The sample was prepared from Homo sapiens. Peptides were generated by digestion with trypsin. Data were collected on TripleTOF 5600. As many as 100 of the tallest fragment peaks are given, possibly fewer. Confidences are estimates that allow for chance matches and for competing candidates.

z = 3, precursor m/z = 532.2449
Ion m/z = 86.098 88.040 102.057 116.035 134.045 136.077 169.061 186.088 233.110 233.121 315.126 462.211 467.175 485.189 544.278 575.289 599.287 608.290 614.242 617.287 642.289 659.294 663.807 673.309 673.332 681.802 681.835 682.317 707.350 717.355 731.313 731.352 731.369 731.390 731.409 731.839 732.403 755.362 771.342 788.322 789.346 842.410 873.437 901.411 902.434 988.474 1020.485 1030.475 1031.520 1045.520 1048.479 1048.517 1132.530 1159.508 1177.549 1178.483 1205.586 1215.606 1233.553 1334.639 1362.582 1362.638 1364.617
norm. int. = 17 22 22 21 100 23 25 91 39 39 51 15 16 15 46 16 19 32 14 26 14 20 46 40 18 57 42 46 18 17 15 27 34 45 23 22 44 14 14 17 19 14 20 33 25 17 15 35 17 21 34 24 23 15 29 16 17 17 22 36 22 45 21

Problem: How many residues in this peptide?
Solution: Number of residues: 14.

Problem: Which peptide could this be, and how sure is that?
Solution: GQEFLRPC[+57.0215]GSTEVD, probability 0.99

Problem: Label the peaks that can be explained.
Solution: 86.098 (imm(L/I)); 88.040 (imm(D)); 102.057 (imm(E)); 116.035 (y1-H2O); 134.045 (y1); 169.061 (b2-NH3); 186.088 (b2); 233.110 (y2); 315.126 (b3); 575.289 (b5); 608.290 (b11-H2O²⁺); 617.287 (b11²⁺); 673.309 (b12-NH3²⁺); 681.802 (b12²⁺); 731.352 (b13²⁺); 731.390 (b6); 988.474 (b8); 1132.530 (b10); 1233.553 (b11); 1362.638 (b12)

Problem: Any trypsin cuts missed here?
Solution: Missed sites: 0.

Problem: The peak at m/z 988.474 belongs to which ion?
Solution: It is b8 at m/z 988.474: the first 8 residues (GQEFLRPC), charge 1+.